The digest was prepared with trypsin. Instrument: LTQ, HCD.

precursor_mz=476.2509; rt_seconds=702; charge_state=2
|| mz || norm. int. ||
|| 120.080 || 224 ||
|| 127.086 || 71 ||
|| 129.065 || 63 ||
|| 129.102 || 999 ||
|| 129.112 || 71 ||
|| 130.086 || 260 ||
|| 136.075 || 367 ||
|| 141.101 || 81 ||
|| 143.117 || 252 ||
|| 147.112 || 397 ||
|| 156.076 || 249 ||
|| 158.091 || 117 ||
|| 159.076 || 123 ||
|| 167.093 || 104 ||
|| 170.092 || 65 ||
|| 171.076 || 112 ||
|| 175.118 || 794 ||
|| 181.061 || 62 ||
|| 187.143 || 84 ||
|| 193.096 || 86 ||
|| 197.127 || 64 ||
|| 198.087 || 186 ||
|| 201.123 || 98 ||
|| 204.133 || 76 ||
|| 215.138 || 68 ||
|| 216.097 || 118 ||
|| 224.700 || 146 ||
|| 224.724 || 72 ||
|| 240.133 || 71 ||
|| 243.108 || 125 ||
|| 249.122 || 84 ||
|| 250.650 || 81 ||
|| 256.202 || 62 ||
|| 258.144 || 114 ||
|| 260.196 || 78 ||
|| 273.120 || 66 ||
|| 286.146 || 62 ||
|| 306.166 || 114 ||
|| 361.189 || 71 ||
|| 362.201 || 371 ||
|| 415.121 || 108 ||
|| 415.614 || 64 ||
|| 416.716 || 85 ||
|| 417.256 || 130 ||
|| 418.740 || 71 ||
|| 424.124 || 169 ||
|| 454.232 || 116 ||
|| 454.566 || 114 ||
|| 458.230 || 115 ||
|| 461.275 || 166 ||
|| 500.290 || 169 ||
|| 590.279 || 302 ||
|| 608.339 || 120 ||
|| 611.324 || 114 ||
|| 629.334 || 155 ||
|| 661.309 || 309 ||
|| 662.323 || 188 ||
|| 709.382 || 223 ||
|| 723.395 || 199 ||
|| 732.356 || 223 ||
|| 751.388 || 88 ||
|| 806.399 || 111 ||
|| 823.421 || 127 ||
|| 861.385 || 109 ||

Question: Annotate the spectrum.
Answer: 147.112 y1, 362.201 y3, 461.275 y4, 608.339 y5, 709.382 y6, 823.421 y7, 129.065 b1, 243.108 b2, 129.102 y1-H2O, 130.086 y1-NH3, 258.144 y2-NH3, 806.399 y7-NH3, 120.080 immonium F

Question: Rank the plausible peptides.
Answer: {"(+57.02)-ANTFVSQK": "highly likely"}

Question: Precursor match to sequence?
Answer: m/z calculated: 476.2483. Resulting error: +5.4 ppm.